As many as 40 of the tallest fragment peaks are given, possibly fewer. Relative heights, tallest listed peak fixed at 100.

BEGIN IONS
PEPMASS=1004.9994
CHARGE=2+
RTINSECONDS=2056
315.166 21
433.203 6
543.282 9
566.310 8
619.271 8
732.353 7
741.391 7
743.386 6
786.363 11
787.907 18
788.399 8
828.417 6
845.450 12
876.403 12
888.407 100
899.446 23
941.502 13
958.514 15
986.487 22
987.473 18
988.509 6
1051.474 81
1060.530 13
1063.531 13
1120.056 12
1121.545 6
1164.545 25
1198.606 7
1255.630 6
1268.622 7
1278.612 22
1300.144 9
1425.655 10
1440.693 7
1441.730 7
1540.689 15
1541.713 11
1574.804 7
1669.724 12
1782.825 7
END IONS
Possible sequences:
1. LLLEDFNIYPQTEEER	near certain
Formula: C90H137N21O31
Theoretical neutral mass: 2007.9789 Da
Mass error: +2.6 ppm
Matched intensity: 54%
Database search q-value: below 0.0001
Species: Myxococcus xanthus
Precursor neutral mass: 2007.984 Da
Residues the ladder does not order: P10-E13, E14-R16
Peak labels: {"433.203": "y3", "888.407": "y7", "1051.474": "y8", "1164.545": "y9", "1278.612": "y10", "1425.655": "y11", "1540.689": "y12", "1669.724": "y13", "1782.825": "y14", "845.450": "b7", "958.514": "b8", "566.310": "b5-H2O", "828.417": "b7-NH3", "941.502": "b8-NH3"}

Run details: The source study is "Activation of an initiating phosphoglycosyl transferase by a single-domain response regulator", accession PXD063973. The biological material was derived from Myxococcus xanthus DK 1622. Experimental condition: strain: DK1622 background; material: cells. Proteolytic enzyme: trypsin. Acquisition: HCD on Orbitrap Exploris 480.